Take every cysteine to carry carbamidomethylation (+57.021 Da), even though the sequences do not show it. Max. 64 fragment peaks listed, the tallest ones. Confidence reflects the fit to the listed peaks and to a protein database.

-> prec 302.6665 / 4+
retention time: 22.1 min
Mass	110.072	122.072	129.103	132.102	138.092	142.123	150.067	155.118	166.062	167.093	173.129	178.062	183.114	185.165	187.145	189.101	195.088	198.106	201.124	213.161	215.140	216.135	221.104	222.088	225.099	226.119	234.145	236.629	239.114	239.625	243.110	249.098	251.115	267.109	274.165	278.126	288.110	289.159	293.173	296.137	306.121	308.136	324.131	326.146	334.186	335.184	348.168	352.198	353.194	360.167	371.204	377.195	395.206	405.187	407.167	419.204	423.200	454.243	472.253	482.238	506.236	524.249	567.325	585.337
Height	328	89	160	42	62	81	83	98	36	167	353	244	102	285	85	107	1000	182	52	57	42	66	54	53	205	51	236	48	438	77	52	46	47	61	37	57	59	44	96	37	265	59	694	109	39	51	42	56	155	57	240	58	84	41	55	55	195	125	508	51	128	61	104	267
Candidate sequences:
1) GHEVTVLTHSK, 99%
Matched intensity: 79%
From protein: UDP-glucuronosyltransferase 2A3 (UGT2A3, Q6UWM9)
Precursor neutral mass: 1206.637 Da
Residues the ladder does not order: G1-H2, S10-K11
Fragment assignments: y2+ at 234.145 | y3+ at 371.204 | y4+ at 472.253 | y4++ at 236.629 | y5+ at 585.337 | y5++ at 293.173 | b2+ at 195.088 | b3+ at 324.131 | b4+ at 423.200 | b5+ at 524.249 | y1-H2O+ at 129.103 | y2-H2O+ at 216.135 | y3-H2O+ at 353.194 | y4-H2O+ at 454.243 | y5-H2O+ at 567.325 | b3-H2O+ at 306.121 | b4-H2O+ at 405.187 | b5-H2O+ at 506.236 | a2+ at 167.093 | a3+ at 296.137 | a4+ at 395.206 | internal-VT-CO at 173.129 | internal-VT-H2O at 183.114 | internal-VL-CO at 185.165 | internal-LT-CO at 187.145 | internal-VT at 201.124 | internal-VL at 213.161 | internal-LT at 215.140 | internal-TH-H2O at 221.104 | internal-HS at 225.099 | internal-TH at 239.114 | internal-HE-H2O at 249.098 | internal-HE at 267.109 | internal-THS-H2O at 308.136 | internal-THS at 326.146 | internal-LTH-H2O at 334.186 | internal-LTH at 352.198 | Imm-H at 110.072

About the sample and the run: Sample organism: Homo sapiens. The digestion used trypsin. The data were collected using HCD fragmentation.